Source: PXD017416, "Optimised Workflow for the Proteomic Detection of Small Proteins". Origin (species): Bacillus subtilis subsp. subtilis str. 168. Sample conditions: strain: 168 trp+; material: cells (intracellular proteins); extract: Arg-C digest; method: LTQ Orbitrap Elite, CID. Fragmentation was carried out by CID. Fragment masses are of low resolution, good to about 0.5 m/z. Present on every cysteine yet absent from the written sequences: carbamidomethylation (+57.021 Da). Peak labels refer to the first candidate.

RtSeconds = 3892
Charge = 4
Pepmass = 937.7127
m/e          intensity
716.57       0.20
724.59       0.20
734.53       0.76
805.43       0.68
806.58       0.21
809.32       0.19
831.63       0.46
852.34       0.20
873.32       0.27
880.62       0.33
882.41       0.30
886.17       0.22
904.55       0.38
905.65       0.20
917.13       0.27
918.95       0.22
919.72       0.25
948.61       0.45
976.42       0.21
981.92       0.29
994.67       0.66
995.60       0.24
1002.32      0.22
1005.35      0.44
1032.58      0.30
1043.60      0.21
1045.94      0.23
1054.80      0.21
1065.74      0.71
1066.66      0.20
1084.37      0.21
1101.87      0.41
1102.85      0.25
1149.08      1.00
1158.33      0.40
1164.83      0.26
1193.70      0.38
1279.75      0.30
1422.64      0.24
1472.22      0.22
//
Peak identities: 724.59 is b14 2+, 734.53 is y6, 805.43 is y7, 806.58 is y7 isotope, 873.32 is b9-NH3 or y17 2+, 904.55 is y8, 905.65 is y8 isotope, 981.92 is b29 3+, 1032.58 is y10, 1101.87 is b21 2+, 1149.08 is b34 3+, 1422.64 is b28 2+, 1472.22 is b29 2+
What it could be:
- GMAEMQKGGVIMDVIN[Deamidated]AEQAKIAEEAGAVAVM[Oxidation]ALER [55%]
- GMAEMQKGGVIMDVINAEQAKIAEEAGAVAVM[Oxidation]ALER with an M+1 precursor [15%]
- GMAEMQKGGVIMDVINAEQ[Deamidated]AKIAEEAGAVAVM[Oxidation]ALER [10%]
- GMAEMQ[Deamidated]KGGVIMDVINAEQAKIAEEAGAVAVM[Oxidation]ALER [10%]
Protein's organism: Bacillus subtilis
Measured neutral mass: 3746.822 Da